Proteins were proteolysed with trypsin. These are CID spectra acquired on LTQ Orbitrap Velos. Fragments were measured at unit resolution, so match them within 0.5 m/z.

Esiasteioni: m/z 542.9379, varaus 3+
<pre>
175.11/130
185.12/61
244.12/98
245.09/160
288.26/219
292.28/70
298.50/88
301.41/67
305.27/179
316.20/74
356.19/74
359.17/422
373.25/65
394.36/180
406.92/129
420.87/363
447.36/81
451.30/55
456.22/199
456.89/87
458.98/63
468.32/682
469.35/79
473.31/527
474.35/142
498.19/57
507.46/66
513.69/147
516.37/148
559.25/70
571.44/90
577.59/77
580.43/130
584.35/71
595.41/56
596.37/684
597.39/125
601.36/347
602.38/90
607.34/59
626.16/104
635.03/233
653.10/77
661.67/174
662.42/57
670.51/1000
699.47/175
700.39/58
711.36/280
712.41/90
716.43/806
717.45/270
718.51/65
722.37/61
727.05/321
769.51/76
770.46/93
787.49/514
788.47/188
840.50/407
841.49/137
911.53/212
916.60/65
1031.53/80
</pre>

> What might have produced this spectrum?
(itraq8)-YQDEADQNALR
Estimated probability: 99%

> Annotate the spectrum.
670.51 -> b9(2+), 716.43 -> y6, 596.37 -> b2, 468.32 -> b1, 473.31 -> y4, 787.49 -> y7, 359.17 -> y3 or y6(2+), 840.50 -> b4, 420.87 -> b4(2+), 601.36 -> y5, 727.05 -> b10(2+), 711.36 -> b3, 717.45 -> y6 M+1, 635.03 -> b8(2+), 288.26 -> y2, 911.53 -> b5, 456.22 -> b5(2+) or y4-NH3, 788.47 -> y7 M+1, 394.36 -> y7(2+), 516.37 -> y9(2+), 513.69 -> b6(2+), 474.35 -> y4 M+1, 841.49 -> b4 M+1, 580.43 -> y10(2+), 175.11 -> y1, 597.39 -> b2 M+1, 770.46 -> y7-NH3, 712.41 -> b3 M+1, 571.44 -> y10-H2O(2+), 602.38 -> y5 M+1, 447.36 -> b5-H2O(2+), 1031.53 -> y9, 469.35 -> b1 M+1, 769.51 -> y7-H2O, 584.35 -> y5-NH3, 301.41 -> y5(2+), 507.46 -> y9-H2O(2+), 916.60 -> y8, 458.98 -> y8(2+)

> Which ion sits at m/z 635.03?
The peak at m/z 635.03 is b8(2+): the first 8 residues (YQDEADQN), charge 2+.

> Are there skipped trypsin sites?
No missed sites.